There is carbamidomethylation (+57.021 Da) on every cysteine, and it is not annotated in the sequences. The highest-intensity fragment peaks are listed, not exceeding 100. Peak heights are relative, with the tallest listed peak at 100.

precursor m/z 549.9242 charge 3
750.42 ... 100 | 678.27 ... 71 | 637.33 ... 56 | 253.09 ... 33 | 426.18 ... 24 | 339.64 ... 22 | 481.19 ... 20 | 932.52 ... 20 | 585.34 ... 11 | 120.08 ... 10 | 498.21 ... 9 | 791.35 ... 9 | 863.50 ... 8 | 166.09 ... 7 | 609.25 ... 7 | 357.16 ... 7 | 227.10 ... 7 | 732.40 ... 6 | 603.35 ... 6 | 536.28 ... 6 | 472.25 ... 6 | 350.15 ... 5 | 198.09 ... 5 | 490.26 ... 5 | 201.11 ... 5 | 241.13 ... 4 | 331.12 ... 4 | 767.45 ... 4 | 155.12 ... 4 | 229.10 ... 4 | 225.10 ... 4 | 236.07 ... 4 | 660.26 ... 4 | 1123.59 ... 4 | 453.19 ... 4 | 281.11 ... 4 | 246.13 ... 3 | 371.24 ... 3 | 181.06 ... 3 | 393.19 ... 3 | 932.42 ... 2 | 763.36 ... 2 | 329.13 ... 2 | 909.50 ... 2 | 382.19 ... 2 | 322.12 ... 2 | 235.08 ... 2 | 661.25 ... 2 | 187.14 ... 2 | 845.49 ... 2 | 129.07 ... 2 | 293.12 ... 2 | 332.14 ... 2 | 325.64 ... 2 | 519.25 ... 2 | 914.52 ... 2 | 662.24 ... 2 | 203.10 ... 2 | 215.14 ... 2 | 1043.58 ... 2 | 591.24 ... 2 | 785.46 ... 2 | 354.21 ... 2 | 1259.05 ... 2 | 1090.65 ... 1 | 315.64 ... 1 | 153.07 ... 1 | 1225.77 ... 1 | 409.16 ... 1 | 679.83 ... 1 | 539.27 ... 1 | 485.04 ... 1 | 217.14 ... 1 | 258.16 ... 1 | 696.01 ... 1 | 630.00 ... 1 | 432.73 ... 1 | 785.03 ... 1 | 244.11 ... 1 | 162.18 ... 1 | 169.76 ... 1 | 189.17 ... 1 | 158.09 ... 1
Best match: DHPM[Oxidation]QCILTRVDF (0.99)
PTMs: oxidation on M4 | Molecular formula: C70H110N20O22S2 | Calculated monoisotopic mass: 1646.7545 Da | Matched intensity: 44% | Precursor neutral mass: 1646.751 Da
Labelled peaks: 120.08 is imm. F | 166.09 is y1 | 187.14 is internal LT-CO | 215.14 is internal LT | 225.10 is a2 | 235.08 is b2-H2O | 253.09 is b2 | 258.16 is internal TR | 281.11 is y2 | 332.14 is b3-H2O | 350.15 is b3 | 371.24 is internal LTR | 472.25 is internal TRVD | 519.25 is y4-NH3 | 536.28 is y4 | 637.33 is y5 | 732.40 is y6-H2O | 750.42 is y6 | 845.49 is y7-H2O | 863.50 is y7

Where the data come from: Protein digestion was performed with Asp-N. The instrument in this experiment was Orbitrap Exploris 480; ions were fragmented by HCD.